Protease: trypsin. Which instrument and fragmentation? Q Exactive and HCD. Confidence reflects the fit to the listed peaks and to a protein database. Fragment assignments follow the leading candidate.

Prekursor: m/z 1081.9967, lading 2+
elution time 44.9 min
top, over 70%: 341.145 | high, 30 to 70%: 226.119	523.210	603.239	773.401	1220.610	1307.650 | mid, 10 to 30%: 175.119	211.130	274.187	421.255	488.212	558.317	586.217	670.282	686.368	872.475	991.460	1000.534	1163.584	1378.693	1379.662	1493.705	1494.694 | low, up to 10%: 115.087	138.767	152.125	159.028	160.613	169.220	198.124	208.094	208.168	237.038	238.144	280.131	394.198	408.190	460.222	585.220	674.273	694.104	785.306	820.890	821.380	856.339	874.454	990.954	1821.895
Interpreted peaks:
| m/z | ion |
|---|---|
| 175.119 | y1+ +R |
| 1000.534 | y8+ |
| 1163.584 | y9+ +Y |
| 1220.610 | y10+ +G |
| 1307.650 | y11+ +S |
| 1378.693 | y12+ +A |
| 1493.705 | y13+ +D |
| 820.890 | y14++ +F |
| 990.954 | y17++ +PQD |
| 280.131 | b3+ +[Gln->pyro-Glu]-QAP |
| 408.190 | b4+ +Q |
| 523.210 | b5+ +D |
| 670.282 | b6+ +F |
| 785.306 | b7+ +D |
| 856.339 | b8+ +A |
| 341.145 | int PQD |
| 488.212 | int PQDF |
| 603.239 | int PQDFD |
| 674.273 | int PQDFDA |
| 991.460 | y17++ M+1 |
Peptide: [Gln->pyro-Glu]-QAPQDFDASGYRVSQHFAR
Match confidence: 0.90
Could also be: none in contention
Modifications: cyclisation to pyroglutamate on the N-terminus
Chemical formula: C95H135N29O30
Precursor error: -6.5 ppm
Share of listed intensity explained: 57%
Neutral mass: 2161.979 Da
Order not fixed by the main ion series: Q1-A2, R12-A18